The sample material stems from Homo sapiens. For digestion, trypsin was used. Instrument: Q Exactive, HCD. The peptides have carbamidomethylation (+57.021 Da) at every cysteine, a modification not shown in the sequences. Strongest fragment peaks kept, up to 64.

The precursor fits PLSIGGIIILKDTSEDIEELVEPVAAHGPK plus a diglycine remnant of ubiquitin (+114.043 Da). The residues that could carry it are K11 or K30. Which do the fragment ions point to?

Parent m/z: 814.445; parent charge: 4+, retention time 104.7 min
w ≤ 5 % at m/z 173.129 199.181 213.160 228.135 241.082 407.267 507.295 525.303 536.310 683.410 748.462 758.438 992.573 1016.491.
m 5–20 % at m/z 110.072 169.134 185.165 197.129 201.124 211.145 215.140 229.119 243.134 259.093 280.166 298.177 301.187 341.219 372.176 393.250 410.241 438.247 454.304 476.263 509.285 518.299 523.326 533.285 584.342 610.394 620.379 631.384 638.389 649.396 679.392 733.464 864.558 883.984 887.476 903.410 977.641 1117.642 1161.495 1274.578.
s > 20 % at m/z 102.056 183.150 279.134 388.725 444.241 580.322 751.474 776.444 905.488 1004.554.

The modification sits at K11, so the peptide is PLSIGGIIILK(gg)DTSEDIEELVEPVAAHGPK. Localization to K11 is in line with y8^2 at 388.725, y8 at 776.444 and y9 at 905.488; localization to K30 is not.

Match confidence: confident
Assigned peaks: 102.056 is imm E, 110.072 is imm H, 169.134 is internal PV-CO, 173.129 is internal LS-CO, 183.150 is a2, 185.165 is internal LV-CO, 197.129 is internal PV, 201.124 is internal LS, 211.145 is b2, 213.160 is internal LV, 215.140 is internal IE-CO, 228.135 is internal IGG, 229.119 is internal DI, 241.082 is internal EE-H2O, 243.134 is internal IE, 259.093 is internal EE, 280.166 is b3-H2O, 298.177 is b3, 301.187 is y3, 341.219 is internal IGGI, 372.176 is internal IEE, 388.725 is y8^2, 393.250 is b4-H2O, 438.247 is y4, 444.241 is y9-H2O^2, 476.263 is internal PVAAH, 507.295 is b6-H2O, 509.285 is y5, 525.303 is b6, 533.285 is internal PVAAHG, 580.322 is y6, 584.342 is internal ILK(gg)D, 610.394 is b11^2, 620.379 is b7-H2O, 638.389 is b7, 679.392 is y7, 733.464 is b8-H2O, 751.474 is b8, 776.444 is y8, 864.558 is b9, 883.984 is b16^2, 887.476 is y9-H2O, 905.488 is y9, 977.641 is b10, 1004.554 is y10, 1117.642 is y11